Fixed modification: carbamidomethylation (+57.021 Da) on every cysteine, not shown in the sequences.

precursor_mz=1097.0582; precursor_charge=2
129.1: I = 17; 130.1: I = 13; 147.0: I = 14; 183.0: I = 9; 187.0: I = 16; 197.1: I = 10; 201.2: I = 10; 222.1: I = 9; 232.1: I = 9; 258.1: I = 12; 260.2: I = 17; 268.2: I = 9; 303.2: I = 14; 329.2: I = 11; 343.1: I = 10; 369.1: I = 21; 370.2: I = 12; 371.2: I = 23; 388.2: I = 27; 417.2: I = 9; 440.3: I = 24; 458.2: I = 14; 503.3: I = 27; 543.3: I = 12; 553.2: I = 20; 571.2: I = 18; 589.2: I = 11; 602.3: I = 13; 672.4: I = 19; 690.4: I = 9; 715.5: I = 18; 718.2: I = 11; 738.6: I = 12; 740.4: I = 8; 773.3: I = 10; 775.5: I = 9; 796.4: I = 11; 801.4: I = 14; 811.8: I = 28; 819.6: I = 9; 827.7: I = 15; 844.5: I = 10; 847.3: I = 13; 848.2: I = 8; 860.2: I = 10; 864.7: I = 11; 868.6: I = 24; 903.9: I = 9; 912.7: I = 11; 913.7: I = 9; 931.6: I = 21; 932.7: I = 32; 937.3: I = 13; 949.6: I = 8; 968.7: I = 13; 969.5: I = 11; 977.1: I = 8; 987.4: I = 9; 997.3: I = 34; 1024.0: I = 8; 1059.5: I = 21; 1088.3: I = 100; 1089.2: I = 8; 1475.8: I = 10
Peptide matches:
1) EAEGALFTWEKTDLVDQIK, 0.99
Modifications: none
Formula: C99H153N23O33
Theoretical neutral mass: 2192.1001 Da
Mass error: +0.8 ppm
Explained intensity: 63%
Observed mass: 2192.102 Da
Order taken from the database: E1-A2, G4-A5, W9-E10, T12-D13
Matched peaks: prec-H2O++ 1088.3; y17++ 997.3; y16++ 932.7; y13++ 811.8; y4 503.3; y3 388.2; b5-H2O 440.3; y14++ 868.6; y3-NH3 371.2; y9 1059.5; y8 931.6; b4-H2O 369.1; b6-H2O 553.2; b6 571.2; y6 715.5; y2 260.2; y1-H2O 129.1; b8-H2O 801.4; y1 147.0; b5 458.2; y5 602.3; y12++ 738.6; a6 543.3; b7 718.2; y12 1475.8; b2 201.2; b8 819.6; b2-H2O 183.0; a7 690.4; b9-H2O 987.4

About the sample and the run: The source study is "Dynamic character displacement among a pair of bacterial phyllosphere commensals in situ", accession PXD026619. Species listed for the study: Rhizobium sp. Leaf68 and Sphingomonas sp. Leaf257. Enzyme used for proteolysis: trypsin. The spectra come from Orbitrap Fusion, and fragmentation was by HCD. Fragment tolerance: 0.5 m/z.